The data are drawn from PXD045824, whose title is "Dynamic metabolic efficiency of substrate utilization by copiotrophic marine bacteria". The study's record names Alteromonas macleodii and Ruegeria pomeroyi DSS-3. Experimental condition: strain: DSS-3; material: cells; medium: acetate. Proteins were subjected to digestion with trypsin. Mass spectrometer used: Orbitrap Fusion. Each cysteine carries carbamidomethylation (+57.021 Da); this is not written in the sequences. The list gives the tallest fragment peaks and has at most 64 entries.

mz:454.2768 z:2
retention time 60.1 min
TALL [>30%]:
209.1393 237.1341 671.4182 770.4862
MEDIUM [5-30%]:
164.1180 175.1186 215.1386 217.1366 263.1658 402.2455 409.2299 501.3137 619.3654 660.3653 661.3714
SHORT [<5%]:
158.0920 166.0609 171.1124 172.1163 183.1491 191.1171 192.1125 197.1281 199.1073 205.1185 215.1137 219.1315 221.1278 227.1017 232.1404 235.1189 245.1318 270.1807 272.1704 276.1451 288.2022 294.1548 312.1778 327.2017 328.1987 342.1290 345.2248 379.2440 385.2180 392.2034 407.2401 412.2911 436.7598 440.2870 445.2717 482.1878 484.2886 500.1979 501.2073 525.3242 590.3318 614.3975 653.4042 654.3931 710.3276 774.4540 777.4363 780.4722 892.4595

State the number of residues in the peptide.
It has 9 residues.

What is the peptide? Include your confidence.
HVGIVGLGR - 99%

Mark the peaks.
671.4182: y_7
209.1393: a_2
237.1341: b_2
770.4862: y_8
175.1186: y_1
501.3137: y_5
402.2455: y_4
385.2180: y_4-17
276.1451: b_3-18
215.1137: y_2-17
327.2017: internal GIVG
158.0920: y_1-17
294.1548: b_3
614.3975: y_6
407.2401: b_4
171.1124: internal GI
270.1807: internal VGI
328.1987: y_3-17
379.2440: a_4
484.2886: y_5-17
654.3931: y_7-17
232.1404: y_2
445.2717: parent-18^2+
345.2248: y_3
Probably co-isolated: ELPEDGTPLPHR (3+, m/z 454.23): y_2 312.1778, y_3 409.2299, y_5 619.3654, y_7 777.4363, y_8 892.4595